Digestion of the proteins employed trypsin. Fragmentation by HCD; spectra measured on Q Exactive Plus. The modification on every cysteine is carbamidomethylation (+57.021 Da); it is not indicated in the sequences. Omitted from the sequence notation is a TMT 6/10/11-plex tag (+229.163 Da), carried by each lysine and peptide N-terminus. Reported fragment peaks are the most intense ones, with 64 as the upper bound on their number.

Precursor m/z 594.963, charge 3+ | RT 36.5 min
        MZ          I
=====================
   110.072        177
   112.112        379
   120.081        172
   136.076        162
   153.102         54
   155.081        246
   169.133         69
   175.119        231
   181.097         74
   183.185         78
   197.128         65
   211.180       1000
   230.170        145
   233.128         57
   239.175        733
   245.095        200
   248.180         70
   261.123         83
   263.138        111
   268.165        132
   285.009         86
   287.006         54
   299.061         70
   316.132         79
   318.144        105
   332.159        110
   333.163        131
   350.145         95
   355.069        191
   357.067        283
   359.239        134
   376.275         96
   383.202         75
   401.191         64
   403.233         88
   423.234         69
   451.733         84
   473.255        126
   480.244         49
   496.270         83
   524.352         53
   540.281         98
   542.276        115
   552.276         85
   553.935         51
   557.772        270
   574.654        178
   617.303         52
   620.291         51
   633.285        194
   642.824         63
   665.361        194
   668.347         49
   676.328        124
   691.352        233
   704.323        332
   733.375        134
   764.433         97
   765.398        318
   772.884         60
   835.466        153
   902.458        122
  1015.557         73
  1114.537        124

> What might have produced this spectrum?
AGDCAPM[Oxidation]AVIEFTR
Probability: 99%

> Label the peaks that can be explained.
120.081 = immonium F | 175.119 = y1 | 230.170 = whole tag | 423.234 = y3 | 473.255 = b3 | 540.281 = y9^2 | 552.276 = y4 | 633.285 = b4 | 665.361 = y5 | 676.328 = a5 | 704.323 = b5 | 764.433 = y6 | 835.466 = y7 | 1015.557 = y9-CH4SO

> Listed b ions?
b3, b4 and b5.

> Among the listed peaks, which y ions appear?
y1, y3, y4, y5, y6, y7 and y9.

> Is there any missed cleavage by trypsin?
No missed cleavages.